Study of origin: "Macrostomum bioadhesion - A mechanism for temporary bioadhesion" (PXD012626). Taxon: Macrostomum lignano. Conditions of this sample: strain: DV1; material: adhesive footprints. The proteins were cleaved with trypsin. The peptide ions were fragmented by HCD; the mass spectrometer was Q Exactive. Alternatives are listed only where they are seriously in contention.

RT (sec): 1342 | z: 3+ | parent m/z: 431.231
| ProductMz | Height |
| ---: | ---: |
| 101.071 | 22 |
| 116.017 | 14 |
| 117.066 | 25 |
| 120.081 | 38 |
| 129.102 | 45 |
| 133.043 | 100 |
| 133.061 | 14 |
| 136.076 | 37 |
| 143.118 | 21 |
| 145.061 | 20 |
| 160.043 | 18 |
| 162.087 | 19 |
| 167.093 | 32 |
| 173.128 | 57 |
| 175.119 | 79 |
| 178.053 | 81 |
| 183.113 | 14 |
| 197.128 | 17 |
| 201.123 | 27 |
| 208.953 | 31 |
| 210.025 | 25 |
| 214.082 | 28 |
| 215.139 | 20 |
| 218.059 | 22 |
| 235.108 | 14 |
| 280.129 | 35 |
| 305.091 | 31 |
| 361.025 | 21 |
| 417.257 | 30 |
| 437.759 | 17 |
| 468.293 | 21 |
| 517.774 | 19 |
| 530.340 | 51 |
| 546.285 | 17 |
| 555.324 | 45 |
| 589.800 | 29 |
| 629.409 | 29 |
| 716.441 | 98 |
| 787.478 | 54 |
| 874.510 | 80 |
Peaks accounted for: immonium C(cam) at 133.043, y(6) at 716.441, y(8) at 874.510, y(1) at 175.119, a(2) at 173.128, y(7) at 787.478, y(4) at 530.340, internal-SGC(cam) at 305.091, y(3) at 417.257, y(11)^2 at 589.800, y(5) at 629.409, b(2) at 201.123, internal-SG-CO at 117.066, internal-GC(cam) at 218.059, internal-SG at 145.061, y(9)^2 at 517.774, y(8)^2 at 437.759, y(10)^2 at 546.285, b(2)-H2O at 183.113
Interpretation: ISGC(cam)SASVLNKR
Estimated confidence: very high
Elemental formula: C52H94N18O18S; Calculated monoisotopic mass: 1290.6714 Da; Share of listed intensity explained: 57%; Backbone bonds with an ion: 10 of 11; Order not fixed by the main ion series: N10-K11